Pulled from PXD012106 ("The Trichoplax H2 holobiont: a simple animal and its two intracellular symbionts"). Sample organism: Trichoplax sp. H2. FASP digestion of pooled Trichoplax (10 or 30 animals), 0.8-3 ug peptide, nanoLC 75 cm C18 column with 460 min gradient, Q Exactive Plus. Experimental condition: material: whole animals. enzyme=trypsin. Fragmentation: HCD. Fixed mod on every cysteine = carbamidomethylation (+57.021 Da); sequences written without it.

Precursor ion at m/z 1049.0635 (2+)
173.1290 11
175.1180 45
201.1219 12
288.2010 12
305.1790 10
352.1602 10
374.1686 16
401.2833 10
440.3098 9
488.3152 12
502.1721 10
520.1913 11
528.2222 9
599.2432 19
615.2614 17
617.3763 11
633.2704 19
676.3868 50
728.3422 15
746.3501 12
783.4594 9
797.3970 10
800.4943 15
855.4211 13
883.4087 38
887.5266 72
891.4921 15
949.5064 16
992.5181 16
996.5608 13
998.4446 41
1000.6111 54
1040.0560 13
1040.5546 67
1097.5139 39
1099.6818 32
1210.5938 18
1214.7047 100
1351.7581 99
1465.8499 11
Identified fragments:
ion	m/z
y1 +R	175.1180
y2 +L	288.2010
y3 +I	401.2833
y4 +S	488.3152
y7 +ALQ	800.4943
y8 +S	887.5266
y9 +I	1000.6111
y10 +V	1099.6818
y11 +D	1214.7047
y12 +H	1351.7581
y12++	676.3868
y14++ +TL	783.4594
y16++ +TD	891.4921
y18++ +SD	992.5181
b2 +IS	201.1219
b6	633.2704
b7 +L	746.3501
b8 +H	883.4087
b9 +D	998.4446
b10 +V	1097.5139
b11 +I	1210.5938
b6-H2O	615.2614
b7-H2O	728.3422
a2	173.1290
a8	855.4211
parent-H2O++	1040.0560
parent-NH3++	1040.5546
int(HDV)	352.1602
Candidate: ISDTDTLHDVISALQSILR - 99%
PTMs: none; Monoisotopic mass: 2096.1113 Da; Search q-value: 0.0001; Protein: Importin subunit alpha (TRIADDRAFT_56212, B3RXH6)